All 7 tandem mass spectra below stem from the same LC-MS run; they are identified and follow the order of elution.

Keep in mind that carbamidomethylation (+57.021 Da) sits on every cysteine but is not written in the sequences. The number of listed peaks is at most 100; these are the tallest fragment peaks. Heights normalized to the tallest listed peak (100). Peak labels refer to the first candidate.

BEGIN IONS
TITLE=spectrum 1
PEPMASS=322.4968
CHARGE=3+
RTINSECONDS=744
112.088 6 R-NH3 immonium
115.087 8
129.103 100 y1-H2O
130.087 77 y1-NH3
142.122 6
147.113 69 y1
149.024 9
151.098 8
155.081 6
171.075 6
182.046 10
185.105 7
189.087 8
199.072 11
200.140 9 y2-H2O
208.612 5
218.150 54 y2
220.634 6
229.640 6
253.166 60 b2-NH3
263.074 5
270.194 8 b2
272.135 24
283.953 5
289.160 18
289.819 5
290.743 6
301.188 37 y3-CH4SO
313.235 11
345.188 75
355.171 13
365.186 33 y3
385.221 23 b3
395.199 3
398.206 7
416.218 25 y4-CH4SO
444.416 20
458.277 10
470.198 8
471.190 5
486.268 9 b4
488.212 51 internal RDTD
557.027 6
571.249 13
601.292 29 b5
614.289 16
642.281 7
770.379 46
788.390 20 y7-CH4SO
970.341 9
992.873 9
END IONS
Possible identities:
1) IRDTDM(ox)AK (prob. 0.99)

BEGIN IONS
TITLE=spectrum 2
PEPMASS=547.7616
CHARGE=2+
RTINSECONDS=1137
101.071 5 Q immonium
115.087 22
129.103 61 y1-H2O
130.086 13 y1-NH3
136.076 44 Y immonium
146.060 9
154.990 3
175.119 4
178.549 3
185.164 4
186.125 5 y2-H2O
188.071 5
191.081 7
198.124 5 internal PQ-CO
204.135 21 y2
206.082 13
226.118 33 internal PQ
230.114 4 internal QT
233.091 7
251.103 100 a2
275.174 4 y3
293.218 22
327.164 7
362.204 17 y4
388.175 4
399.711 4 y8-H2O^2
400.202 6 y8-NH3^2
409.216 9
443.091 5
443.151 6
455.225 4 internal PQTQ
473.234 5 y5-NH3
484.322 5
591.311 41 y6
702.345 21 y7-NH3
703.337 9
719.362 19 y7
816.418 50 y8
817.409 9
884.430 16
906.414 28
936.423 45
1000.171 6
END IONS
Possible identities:
1) DYPQTQSAGK (prob. 0.99)

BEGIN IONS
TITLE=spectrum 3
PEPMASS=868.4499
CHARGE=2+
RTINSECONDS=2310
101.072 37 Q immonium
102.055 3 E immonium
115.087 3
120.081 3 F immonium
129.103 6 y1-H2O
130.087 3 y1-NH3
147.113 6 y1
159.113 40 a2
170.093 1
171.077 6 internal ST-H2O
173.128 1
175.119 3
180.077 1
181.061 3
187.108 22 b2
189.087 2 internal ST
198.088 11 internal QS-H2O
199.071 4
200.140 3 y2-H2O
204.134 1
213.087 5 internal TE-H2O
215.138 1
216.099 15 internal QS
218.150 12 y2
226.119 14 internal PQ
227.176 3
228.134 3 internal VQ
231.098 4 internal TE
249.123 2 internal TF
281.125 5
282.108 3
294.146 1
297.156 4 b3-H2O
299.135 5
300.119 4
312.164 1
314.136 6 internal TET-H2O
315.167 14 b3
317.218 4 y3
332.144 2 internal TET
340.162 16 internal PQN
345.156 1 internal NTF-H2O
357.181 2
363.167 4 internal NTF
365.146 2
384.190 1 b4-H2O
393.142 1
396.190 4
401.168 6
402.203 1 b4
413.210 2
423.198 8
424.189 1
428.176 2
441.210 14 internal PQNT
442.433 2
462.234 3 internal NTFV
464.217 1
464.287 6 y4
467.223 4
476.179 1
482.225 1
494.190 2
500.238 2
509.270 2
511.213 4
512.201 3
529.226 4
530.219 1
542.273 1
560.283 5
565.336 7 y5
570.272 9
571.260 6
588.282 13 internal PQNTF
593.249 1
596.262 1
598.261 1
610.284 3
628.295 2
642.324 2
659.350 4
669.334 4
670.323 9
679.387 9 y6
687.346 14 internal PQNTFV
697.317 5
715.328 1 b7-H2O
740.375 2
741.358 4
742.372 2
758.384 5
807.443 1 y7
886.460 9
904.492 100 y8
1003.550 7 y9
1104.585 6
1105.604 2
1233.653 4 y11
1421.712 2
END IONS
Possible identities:
1) SVQSTETVPQNTFVAK (prob. 0.99)

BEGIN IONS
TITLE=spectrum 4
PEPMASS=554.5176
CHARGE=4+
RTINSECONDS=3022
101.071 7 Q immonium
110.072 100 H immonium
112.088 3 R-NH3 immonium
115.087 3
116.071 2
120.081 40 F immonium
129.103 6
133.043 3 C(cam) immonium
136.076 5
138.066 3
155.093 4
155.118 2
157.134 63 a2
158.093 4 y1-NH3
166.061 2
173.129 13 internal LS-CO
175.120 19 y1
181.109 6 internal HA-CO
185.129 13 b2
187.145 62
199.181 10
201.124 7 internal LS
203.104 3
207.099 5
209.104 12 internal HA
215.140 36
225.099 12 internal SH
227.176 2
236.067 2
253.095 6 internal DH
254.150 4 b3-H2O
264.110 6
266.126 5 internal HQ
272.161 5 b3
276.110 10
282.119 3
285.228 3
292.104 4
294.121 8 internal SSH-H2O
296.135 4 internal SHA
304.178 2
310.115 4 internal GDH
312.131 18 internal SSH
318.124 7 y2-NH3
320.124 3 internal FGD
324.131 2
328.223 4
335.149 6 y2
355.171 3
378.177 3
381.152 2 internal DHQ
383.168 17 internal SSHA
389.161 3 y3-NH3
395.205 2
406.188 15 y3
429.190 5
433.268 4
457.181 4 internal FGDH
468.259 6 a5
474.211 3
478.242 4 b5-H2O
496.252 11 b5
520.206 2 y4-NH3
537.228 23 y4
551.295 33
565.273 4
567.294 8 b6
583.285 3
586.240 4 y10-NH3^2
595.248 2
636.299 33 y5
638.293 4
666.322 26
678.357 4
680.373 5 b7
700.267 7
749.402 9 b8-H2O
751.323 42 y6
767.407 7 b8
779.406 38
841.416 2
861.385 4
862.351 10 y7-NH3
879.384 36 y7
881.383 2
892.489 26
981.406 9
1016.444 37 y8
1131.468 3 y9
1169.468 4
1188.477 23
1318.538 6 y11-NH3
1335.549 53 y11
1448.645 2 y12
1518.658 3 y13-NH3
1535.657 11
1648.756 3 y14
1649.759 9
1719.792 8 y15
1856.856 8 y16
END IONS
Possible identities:
1) ALSSHALSIFGDHQDVMACR (prob. 0.99)

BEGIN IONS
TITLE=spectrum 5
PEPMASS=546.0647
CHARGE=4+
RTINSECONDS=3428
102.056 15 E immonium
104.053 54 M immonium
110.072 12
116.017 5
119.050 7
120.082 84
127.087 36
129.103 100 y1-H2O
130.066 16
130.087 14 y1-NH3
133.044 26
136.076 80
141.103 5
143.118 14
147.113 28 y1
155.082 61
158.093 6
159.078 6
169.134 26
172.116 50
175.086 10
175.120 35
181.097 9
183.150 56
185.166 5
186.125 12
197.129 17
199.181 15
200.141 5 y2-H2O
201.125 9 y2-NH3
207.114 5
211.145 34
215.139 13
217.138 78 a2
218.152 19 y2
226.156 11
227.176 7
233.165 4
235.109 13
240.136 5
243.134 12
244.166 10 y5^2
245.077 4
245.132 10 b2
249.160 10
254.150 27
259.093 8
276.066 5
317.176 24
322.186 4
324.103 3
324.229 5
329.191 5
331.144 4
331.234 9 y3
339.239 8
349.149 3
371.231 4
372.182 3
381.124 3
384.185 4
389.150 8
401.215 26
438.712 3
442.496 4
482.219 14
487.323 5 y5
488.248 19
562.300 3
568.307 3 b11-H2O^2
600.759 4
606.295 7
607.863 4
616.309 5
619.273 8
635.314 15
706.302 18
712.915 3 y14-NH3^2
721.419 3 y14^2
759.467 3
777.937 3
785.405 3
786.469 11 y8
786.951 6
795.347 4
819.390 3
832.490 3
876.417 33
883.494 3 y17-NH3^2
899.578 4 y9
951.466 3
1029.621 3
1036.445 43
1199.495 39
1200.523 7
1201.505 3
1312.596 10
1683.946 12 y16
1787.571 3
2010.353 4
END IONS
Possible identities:
1) MLGPVIEEVGKEIGNKGVIAK (prob. 0.90)
Likely co-fragmented peptide: LPLLYCGLSHCFR, 3+, precursor 545.95. Ions: y1 175.120, b2 211.145, y2 322.186, b3 324.229, y3 482.219, y4 619.273, y6 819.390, y7 876.417, y8 1036.445, y10 1312.596

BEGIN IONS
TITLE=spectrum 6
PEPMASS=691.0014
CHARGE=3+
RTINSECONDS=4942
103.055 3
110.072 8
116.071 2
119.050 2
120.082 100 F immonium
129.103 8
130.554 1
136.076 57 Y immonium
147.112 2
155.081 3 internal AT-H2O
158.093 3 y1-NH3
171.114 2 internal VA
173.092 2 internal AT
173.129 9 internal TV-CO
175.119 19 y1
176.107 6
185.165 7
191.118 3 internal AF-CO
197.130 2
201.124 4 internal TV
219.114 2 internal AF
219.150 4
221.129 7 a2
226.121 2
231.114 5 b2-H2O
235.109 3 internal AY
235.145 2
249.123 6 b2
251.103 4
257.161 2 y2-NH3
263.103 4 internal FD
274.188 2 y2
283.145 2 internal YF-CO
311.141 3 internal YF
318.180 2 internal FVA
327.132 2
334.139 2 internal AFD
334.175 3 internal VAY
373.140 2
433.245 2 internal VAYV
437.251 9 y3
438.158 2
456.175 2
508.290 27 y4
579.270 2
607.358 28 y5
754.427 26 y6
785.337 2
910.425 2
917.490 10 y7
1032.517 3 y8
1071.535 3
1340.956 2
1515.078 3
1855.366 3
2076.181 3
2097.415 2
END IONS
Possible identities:
1) FTVEGDATAFDYFVAYVR (prob. 0.99)

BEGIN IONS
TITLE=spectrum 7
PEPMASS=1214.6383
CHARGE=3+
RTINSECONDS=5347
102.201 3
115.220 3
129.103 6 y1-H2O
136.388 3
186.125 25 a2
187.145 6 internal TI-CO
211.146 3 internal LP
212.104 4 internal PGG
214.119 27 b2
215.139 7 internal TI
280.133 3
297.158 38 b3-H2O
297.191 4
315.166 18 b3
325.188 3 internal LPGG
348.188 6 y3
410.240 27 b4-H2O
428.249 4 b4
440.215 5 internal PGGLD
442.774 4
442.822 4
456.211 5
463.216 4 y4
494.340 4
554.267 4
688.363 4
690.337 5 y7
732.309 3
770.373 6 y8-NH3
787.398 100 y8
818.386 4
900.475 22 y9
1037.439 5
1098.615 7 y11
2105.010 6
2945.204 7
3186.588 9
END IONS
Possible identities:
1) NVTIICDTELNEVLEKTDETLLVVLPGGLDNSK (prob. 0.90)

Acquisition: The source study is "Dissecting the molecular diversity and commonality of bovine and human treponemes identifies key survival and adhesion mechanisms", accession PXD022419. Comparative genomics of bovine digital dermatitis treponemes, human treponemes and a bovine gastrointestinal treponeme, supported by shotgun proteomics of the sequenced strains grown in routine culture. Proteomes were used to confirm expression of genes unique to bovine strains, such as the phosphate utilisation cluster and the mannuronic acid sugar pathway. Experimental condition: material: cell pellet. Digested with trypsin. Analysis was carried out on Q Exactive.